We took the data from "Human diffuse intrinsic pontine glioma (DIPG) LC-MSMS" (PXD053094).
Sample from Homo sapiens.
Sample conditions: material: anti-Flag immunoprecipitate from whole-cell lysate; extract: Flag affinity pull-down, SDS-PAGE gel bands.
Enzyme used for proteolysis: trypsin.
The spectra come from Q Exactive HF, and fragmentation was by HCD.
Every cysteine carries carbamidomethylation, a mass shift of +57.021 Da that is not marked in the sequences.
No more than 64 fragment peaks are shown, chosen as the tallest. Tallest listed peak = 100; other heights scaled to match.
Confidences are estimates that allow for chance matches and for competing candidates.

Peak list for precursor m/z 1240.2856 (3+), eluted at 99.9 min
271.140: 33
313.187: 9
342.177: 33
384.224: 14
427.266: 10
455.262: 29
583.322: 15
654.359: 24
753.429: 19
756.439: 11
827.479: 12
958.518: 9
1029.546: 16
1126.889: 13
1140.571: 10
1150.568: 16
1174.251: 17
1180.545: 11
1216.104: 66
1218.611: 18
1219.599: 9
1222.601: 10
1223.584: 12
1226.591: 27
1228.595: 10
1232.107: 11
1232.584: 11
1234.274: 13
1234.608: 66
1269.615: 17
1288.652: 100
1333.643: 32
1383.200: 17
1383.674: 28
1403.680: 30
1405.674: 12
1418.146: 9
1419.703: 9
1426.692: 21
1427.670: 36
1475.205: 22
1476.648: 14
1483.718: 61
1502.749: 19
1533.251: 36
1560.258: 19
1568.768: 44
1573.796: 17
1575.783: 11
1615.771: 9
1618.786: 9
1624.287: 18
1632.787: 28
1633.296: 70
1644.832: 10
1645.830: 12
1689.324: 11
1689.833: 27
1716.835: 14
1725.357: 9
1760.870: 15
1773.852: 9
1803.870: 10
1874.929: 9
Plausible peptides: unassigned